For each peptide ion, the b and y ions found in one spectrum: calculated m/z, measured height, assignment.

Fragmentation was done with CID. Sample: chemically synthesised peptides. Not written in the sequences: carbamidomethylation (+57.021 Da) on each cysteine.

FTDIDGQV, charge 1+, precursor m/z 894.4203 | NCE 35
  777.341 (100) b(7)
  592.261 (36) b(5)
  646.304 (15) y(6)
  649.283 (10) b(6)
  477.234 (10) b(4)
  364.150 (8) b(3)
  531.277 (7) y(5)
  418.193 (5) y(4)
  747.352 (1) y(7)
  303.166 (1) y(3)
  249.123 (1) b(2)

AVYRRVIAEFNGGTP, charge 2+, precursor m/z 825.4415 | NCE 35
  767.910 (100) b(14)²⁺
  529.809 (88) b(9)²⁺
  717.386 (34) b(13)²⁺
  660.365 (23) b(11)²⁺
  603.343 (20) b(10)²⁺
  1058.611 (19) b(9)
  646.378 (16) b(5)
  688.875 (15) b(12)²⁺
  1160.606 (11) y(11)
  792.352 (9) y(8)
  858.531 (9) b(7)
  465.288 (8) b(8)²⁺
  929.568 (8) b(8)
  490.277 (8) b(4)
  740.389 (7) y(13)²⁺
  789.923 (6) y(14)²⁺
  658.857 (6) y(12)²⁺
  429.769 (6) b(7)²⁺
  1205.679 (3) b(10)
  331.161 (2) y(4)
  592.273 (2) y(6)
  905.436 (1) y(9)
  721.315 (1) y(7)
  1004.505 (1) y(10)
  1319.722 (1) b(11)
  445.204 (1) y(5)
  334.176 (1) b(3)
  1433.765 (1) b(13)
  1534.812 (1) b(14)
  1479.770 (1) y(13)
  1316.707 (1) y(12)
  274.140 (1) y(3)

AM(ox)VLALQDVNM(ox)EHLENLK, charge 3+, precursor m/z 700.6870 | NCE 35
  941.491 (100) y(16)²⁺
  835.414 (86) y(14)²⁺
  891.956 (82) y(15)²⁺
  799.896 (55) y(13)²⁺
  743.354 (26) y(12)²⁺
  743.412 (26) b(7)
  679.324 (20) y(11)²⁺
  318.148 (16) b(3)
  502.269 (9) b(5)
  219.080 (8) b(2)
  615.353 (8) b(6)
  431.232 (8) b(4)
  616.366 (5) y(5)
  621.811 (5) y(10)²⁺
  572.277 (4) y(9)²⁺
  503.282 (3) y(4)
  858.439 (2) b(8)
  1143.546 (2) y(9)
  374.240 (2) y(3)
  515.255 (1) y(8)²⁺
  957.507 (1) b(9)
  753.425 (1) y(6)
  882.468 (1) y(7)
  863.911 (1) b(15)²⁺
  1242.615 (1) y(10)
  1029.503 (1) y(8)
  441.738 (1) y(7)²⁺
  977.474 (1) b(17)²⁺
  1357.642 (1) y(11)
  1071.550 (1) b(10)
  377.216 (1) y(6)²⁺
  260.197 (1) y(2)
  252.145 (1) y(4)²⁺
  1485.700 (1) y(12)
  1347.628 (1) b(12)
  1218.586 (1) b(11)
  1597.771 (1) b(14)

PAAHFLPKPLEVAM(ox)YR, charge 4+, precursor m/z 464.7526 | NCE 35
  601.340 (100) b(11)²⁺
  610.329 (100) y(10)²⁺
  556.255 (81) y(4)
  449.229 (71) y(7)²⁺
  319.176 (55) b(6)²⁺
  485.218 (52) y(3)
  434.252 (48) b(12)³⁺
  401.229 (45) b(11)³⁺
  650.874 (44) b(12)²⁺
  524.262 (43) b(5)
  637.346 (41) b(6)
  377.193 (30) b(4)
  655.323 (28) y(5)
  457.931 (27) b(13)³⁺
  262.634 (26) b(5)²⁺
  278.631 (23) y(4)²⁺
  338.182 (21) y(2)
  666.871 (20) y(11)²⁺
  536.819 (15) b(10)²⁺
  994.503 (15) y(8)
  328.165 (15) y(5)²⁺
  407.222 (11) y(10)³⁺
  358.215 (11) b(10)³⁺
  444.916 (10) y(11)³⁺
  686.393 (10) b(13)²⁺
  563.304 (7) y(14)³⁺
  497.755 (6) y(8)²⁺
  506.943 (6) b(14)³⁺
  784.366 (5) y(6)
  320.520 (5) b(9)³⁺
  189.100 (4) b(4)²⁺
  740.405 (4) y(12)²⁺
  431.750 (3) b(8)²⁺
  243.112 (3) y(3)²⁺
  539.625 (3) y(13)³⁺
  367.703 (3) b(7)²⁺
  175.119 (2) y(1)
  759.911 (2) b(14)²⁺
  493.939 (2) y(12)³⁺
  480.277 (2) b(9)²⁺
  169.097 (2) b(2)
  734.398 (2) b(7)
  374.871 (2) y(9)³⁺
  288.169 (1) b(8)³⁺
  240.134 (1) b(3)
  862.493 (1) b(8)
  897.450 (1) y(7)
  169.595 (1) y(2)²⁺
  844.453 (1) y(14)²⁺
  1072.630 (1) b(10)
  841.442 (1) b(15)²⁺

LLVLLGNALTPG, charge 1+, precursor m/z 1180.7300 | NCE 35
  1008.645 (100) b(10)
  907.598 (15) b(9)
  794.513 (10) b(8)
  1105.698 (1) b(11)
  552.412 (1) b(5)
  723.476 (1) b(7)
  855.493 (1) y(9)
  742.409 (1) y(8)
  439.328 (1) b(4)
  609.433 (1) b(6)
  629.325 (1) y(7)
  954.562 (1) y(10)
  1067.646 (1) y(11)
  572.304 (1) y(6)
  458.261 (1) y(5)
  387.224 (1) y(4)

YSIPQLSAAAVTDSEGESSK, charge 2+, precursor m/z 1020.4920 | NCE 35
  838.902 (100) y(17)²⁺
  1002.525 (42) b(10)
  939.390 (23) y(9)
  1338.602 (22) y(14)
  1109.496 (18) y(11)
  895.444 (17) y(18)²⁺
  1180.533 (15) y(12)
  1038.459 (13) y(10)
  1251.570 (11) y(13)
  702.382 (10) b(6)
  1451.686 (9) y(15)
  789.414 (8) b(7)
  723.316 (7) y(7)
  1676.797 (6) y(17)
  938.960 (6) y(19)²⁺
  931.488 (5) b(9)
  507.241 (5) y(5)
  860.451 (4) b(8)
  1317.668 (4) b(13)
  790.376 (3) y(16)²⁺
  1101.594 (3) b(11)
  1579.745 (2) y(16)
  589.298 (2) b(5)
  1719.807 (2) b(17)
  636.284 (2) y(6)
  1893.871 (2) b(19)
  1533.743 (1) b(15)
  626.289 (1) y(13)²⁺
  321.177 (1) y(3)
  1202.642 (1) b(12)
  1806.839 (1) b(18)
  555.251 (1) y(11)²⁺
  461.239 (1) b(4)
  1404.701 (1) b(14)
  1590.765 (1) b(16)
  450.219 (1) y(4)
  1876.913 (1) y(19)
  1789.881 (1) y(18)
  364.187 (1) b(3)
  726.347 (1) y(15)²⁺

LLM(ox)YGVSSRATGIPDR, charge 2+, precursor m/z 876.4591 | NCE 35
  867.428 (100) b(8)
  1577.799 (32) b(15)
  1365.719 (12) b(13)
  729.389 (11) y(7)
  387.199 (10) y(3)
  689.857 (8) y(13)²⁺
  763.375 (7) y(14)²⁺
  819.917 (5) y(15)²⁺
  731.890 (5) b(14)²⁺
  658.352 (5) y(6)
  557.304 (4) y(5)
  1023.529 (4) b(9)
  780.396 (4) b(7)
  693.364 (3) b(6)
  1094.566 (3) b(10)
  530.281 (3) y(10)²⁺
  683.363 (2) b(13)²⁺
  374.211 (2) b(3)
  1195.614 (2) b(11)
  512.268 (2) b(9)²⁺
  608.326 (2) y(12)²⁺
  972.522 (2) y(9)
  626.821 (2) b(12)²⁺
  579.815 (2) y(11)²⁺
  486.765 (2) y(9)²⁺
  500.283 (2) y(4)
  594.296 (1) b(5)
  443.249 (1) y(8)²⁺
  598.311 (1) b(11)²⁺
  789.403 (1) b(15)²⁺
  1215.644 (1) y(12)
  1059.554 (1) y(10)
  537.274 (1) b(4)
  885.490 (1) y(8)
  1378.707 (1) y(13)
  1158.623 (1) y(11)
  1462.772 (1) b(14)
  1525.743 (1) y(14)
  290.146 (1) y(2)

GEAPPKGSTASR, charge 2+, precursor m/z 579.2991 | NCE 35
  450.749 (100) y(9)²⁺
  486.267 (75) y(10)²⁺
  803.437 (12) y(8)
  900.490 (10) y(9)
  706.384 (9) y(7)
  521.268 (9) y(5)
  402.222 (7) y(8)²⁺
  353.696 (6) y(7)²⁺
  550.788 (4) y(11)²⁺
  319.169 (3) b(7)²⁺
  971.527 (3) y(10)
  175.119 (3) y(1)
  578.289 (2) y(6)
  983.479 (2) b(11)
  448.727 (2) b(10)²⁺
  434.236 (1) y(4)
  258.108 (1) b(3)